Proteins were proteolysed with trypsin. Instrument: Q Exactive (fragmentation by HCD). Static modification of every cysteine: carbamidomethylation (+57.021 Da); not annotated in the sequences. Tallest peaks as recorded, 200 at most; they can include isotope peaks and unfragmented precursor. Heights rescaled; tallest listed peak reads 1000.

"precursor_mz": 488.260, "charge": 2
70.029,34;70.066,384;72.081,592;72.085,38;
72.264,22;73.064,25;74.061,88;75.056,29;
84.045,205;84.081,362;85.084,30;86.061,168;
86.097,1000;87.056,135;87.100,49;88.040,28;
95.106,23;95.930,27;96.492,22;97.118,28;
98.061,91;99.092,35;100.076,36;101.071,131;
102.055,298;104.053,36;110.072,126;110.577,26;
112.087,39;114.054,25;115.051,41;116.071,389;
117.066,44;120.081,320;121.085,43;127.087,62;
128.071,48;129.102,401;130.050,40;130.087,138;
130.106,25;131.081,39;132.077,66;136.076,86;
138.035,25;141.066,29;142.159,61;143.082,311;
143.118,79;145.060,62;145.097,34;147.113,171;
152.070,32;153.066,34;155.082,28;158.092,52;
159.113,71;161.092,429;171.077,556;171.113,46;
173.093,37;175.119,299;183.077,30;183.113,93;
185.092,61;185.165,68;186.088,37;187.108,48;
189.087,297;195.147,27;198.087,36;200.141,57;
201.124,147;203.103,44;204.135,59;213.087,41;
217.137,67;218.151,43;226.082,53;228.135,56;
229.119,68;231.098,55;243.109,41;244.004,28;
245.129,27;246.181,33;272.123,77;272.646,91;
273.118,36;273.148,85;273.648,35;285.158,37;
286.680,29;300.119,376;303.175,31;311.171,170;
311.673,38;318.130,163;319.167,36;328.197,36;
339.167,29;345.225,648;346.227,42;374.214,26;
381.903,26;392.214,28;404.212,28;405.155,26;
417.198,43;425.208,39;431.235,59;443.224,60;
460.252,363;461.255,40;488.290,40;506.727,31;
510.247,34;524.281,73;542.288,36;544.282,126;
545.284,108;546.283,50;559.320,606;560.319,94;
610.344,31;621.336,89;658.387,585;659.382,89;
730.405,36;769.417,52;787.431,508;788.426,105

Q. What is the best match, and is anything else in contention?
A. STEVVDGIR (confidence 99%)

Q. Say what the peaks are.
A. imm. V 72.081 | imm. T 74.061 | imm. E-H2O 84.045 | imm. L/I 86.097 | imm. L/I isotope 87.100 | imm. D 88.040 | imm. E 102.055 | imm. R-NH3 112.087 | int. GI-CO 143.118 | y_1-NH3+ 158.092 | a_2+ 161.092 | b_2-H2O+ 171.077 | int. GI 171.113 | y_1+ 175.119 | b_2+ 189.087 | int. EV-CO 201.124 | int. TE-CO 203.103 | int. TE-H2O 213.087 | int. EV 229.119 | int. TE 231.098 | int. VDG 272.123 | b_3-H2O+ 300.119 | b_3+ 318.130 | y_3-NH3+ 328.197 | y_3+ 345.225 | y_3+ isotope 346.227 | b_4+ 417.198 | y_4-NH3+ 443.224 | y_4+ 460.252 | y_4+ isotope 461.255 | y_5-NH3+ 542.288 | y_5+ 559.320 | y_5+ isotope 560.319 | y_6+ 658.387 | y_7-H2O+ 769.417 | y_7+ 787.431

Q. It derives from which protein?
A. 3-isopropylmalate dehydrogenase (leuB, B0MCE2, Anaerostipes caccae), residues 151 to 159.

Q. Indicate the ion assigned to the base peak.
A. The signal at m/z 86.097 is annotated imm. L/I: the immonium ion of leucine or isoleucine.

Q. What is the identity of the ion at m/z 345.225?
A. m/z 345.225 = y_3+; the last 3 residues (GIR), charge 1+.

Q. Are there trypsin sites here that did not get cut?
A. It has none.